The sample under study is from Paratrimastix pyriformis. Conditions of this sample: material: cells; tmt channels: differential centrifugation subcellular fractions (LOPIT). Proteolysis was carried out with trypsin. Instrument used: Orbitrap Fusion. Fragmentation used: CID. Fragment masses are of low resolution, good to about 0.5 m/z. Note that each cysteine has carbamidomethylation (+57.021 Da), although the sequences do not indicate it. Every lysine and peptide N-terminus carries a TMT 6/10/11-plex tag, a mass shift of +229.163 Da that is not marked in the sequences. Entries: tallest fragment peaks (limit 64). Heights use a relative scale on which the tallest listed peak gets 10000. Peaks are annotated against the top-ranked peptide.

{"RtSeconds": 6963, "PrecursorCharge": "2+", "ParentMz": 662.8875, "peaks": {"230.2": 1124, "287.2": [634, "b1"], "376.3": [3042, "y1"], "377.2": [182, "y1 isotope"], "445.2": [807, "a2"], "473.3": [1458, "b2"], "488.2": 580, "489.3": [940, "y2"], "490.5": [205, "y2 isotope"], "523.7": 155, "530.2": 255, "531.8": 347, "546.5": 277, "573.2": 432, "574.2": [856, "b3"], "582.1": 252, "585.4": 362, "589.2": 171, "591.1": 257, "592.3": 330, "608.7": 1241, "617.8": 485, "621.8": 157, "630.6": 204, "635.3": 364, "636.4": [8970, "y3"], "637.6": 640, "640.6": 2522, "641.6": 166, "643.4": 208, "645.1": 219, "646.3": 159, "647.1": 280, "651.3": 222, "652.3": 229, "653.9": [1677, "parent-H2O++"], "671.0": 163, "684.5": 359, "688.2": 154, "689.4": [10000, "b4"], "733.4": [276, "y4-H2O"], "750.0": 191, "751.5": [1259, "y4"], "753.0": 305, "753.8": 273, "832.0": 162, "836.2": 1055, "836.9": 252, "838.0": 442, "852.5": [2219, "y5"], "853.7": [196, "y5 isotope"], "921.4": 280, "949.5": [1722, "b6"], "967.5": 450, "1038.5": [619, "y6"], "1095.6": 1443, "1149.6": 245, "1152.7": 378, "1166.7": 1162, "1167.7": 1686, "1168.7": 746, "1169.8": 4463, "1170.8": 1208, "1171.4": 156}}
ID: GWTDFIK, probability 99%
Calculated mass: 1323.7593 Da
Mass error: +0.9 ppm
Share of listed intensity explained: 56%
Bond coverage: 6 of 6
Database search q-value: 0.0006
Taxon: Paratrimastix pyriformis